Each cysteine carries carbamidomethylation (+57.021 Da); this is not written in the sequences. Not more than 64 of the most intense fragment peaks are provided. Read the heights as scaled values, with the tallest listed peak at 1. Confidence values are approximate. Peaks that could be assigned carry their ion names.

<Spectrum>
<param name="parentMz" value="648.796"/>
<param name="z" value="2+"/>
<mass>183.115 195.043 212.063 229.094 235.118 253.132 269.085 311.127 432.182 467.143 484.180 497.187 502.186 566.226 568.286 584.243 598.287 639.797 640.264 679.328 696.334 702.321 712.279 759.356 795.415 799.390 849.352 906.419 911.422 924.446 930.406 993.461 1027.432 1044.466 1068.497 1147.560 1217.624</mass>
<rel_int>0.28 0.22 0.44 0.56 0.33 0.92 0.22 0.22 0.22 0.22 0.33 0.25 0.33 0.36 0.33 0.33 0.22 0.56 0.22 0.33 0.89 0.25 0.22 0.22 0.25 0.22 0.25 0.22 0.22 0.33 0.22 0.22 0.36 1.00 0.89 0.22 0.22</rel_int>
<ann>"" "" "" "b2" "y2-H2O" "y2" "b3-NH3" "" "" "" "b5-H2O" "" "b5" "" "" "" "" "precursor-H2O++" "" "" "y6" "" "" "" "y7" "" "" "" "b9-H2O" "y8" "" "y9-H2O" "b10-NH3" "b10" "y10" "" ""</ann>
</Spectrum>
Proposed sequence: NNGSEVQSLDPH
Probability correct: 0.85
Could also be: nothing close
Intensity explained: 56%
Bond coverage: 5 of 11
Protein match: Periplasmic oligopeptide-binding protein OppA (oppA, P23843)
Peptide ends: one end was not made by the enzyme
Stretches of unproven order: G3-S4, Q7-D10, P11-H12

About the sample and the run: The sample was sourced from Escherichia coli. The sample: extract: phosphopeptide enrichment. Proteins were subjected to digestion with trypsin. For these measurements the instrument was TripleTOF 5600.